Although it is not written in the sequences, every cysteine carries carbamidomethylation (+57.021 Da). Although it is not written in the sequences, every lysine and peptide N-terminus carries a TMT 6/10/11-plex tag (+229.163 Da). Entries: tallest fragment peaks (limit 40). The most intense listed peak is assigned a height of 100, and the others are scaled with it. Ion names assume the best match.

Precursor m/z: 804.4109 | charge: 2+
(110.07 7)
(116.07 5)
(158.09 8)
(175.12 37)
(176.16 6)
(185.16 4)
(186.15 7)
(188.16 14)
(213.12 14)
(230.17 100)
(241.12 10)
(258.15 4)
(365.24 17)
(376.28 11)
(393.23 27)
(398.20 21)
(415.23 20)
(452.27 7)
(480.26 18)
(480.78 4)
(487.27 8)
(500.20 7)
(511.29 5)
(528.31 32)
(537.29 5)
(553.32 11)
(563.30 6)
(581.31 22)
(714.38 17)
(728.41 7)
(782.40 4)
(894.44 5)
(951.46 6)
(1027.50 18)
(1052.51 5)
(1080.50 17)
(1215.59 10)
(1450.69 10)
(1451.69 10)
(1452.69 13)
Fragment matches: {"230.17": "tag ion", "175.12": "y1", "528.31": "y4", "393.23": "b1", "581.31": "b3", "398.20": "y3-NH3", "415.23": "y3", "480.26": "b2", "1027.50": "y9", "1080.50": "b8", "365.24": "a1", "714.38": "y6", "213.12": "int(PE(me)-CO)", "553.32": "a3", "241.12": "int(PE(me))", "1215.59": "y11", "158.09": "y1-NH3", "452.27": "a2", "500.20": "int(PSEGE)", "563.30": "b3-H2O", "951.46": "b7", "1052.51": "a8", "511.29": "y4-NH3", "894.44": "b6"}
Best match: YSTPSEGEIPE(me)R
Confidence in the match: probable, 90%
PTMs: methylation on E11
Theoretical neutral mass: 1606.8042 Da
Backbone bonds with an ion: 8 of 11
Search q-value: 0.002
Protein match: Isoform 3 of Titin (Ttn, A2ASS6-3)
Taxon: Mus musculus
Precursor neutral mass: 1606.807 Da

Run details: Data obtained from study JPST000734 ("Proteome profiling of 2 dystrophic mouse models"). Organism(s): Mus musculus. Conditions of this sample: strain: C57BL/6 background; material: tibialis anterior muscle; health: mixed: healthy and Duchenne muscular dystrophy models; multiplexed genotypes: wild type, mdx, mdx52 (3 mice each); fraction: IEF fraction 49. The proteins had been digested by trypsin. Fragment spectra were generated by HCD and measured on Q Exactive.